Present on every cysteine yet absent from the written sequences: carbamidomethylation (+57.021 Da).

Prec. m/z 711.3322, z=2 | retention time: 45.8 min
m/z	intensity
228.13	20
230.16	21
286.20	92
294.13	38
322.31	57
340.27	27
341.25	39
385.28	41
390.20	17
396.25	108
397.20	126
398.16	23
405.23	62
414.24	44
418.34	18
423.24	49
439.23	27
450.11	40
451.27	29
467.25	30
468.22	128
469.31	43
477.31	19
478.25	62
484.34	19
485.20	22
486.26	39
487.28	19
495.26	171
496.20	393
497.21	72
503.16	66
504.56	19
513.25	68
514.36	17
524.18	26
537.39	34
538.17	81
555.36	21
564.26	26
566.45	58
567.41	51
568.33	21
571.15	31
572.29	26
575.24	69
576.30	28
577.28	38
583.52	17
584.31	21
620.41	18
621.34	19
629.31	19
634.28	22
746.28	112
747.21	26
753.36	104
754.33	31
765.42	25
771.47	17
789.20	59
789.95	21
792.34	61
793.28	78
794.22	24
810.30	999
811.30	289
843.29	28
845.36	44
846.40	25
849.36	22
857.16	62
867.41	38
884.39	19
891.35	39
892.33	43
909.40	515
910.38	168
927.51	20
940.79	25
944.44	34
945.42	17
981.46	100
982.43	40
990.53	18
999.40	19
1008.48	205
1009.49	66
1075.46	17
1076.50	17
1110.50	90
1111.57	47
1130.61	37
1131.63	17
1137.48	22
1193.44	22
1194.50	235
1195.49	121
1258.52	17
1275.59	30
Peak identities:
810.30 → y7
909.40 → y8
496.20 → b5-NH3
811.30 → y7 13C
1194.50 → y11
1008.48 → y9
495.26 → b5-H2O
910.38 → y8 13C
397.20 → b4-NH3
1195.49 → y11 13C
396.25 → b4-H2O
753.36 → y6
981.46 → b10-H2O
1110.50 → b11-H2O
538.17 → y4
793.28 → y7-NH3
497.21 → b5-NH3 13C
513.25 → b5
1009.49 → y9 13C
405.23 → y3-H2O
792.34 → y7-H2O
423.24 → y3
414.24 → b4
892.33 → y8-NH3
891.35 → y8-H2O
867.41 → b9-NH3
294.13 → y2
754.33 → y6 13C
765.42 → b8-H2O
794.22 → y7-NH3 13C
398.16 → b4-NH3 13C
485.20 → a5
1137.48 → y10
584.31 → a6
228.13 → b2
884.39 → b9
514.36 → b5 13C
Peptide call: QVGEVVGNTDEM[+15.9949]K
How sure: almost certain, 99%
Modified residues: oxidation on M12
Chemical formula: C57H96N16O24S
Theoretical neutral mass: 1420.6504 Da
Mass error: -0.4 ppm
Cleavages seen: 9 of 12
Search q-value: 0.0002
From protein: Uncharacterized protein (Bd1687, Q6MME7)
Location: 82-94
Organism: Bdellovibrio bacteriovorus
Residues the ladder does not order: Q1-V2, N8-T9, M12-K13

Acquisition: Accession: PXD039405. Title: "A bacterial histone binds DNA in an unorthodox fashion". Sample details: organism: Bdellovibrio bacteriovorus; material: cells; extract: sucrose gradient top fraction (soluble cytosolic proteins); method: LTQ Orbitrap Velos, CID, 120 min stepped gradient. Digestion enzyme: trypsin. Fragmentation method: CID. Expect fragment mass errors of up to 0.5 m/z.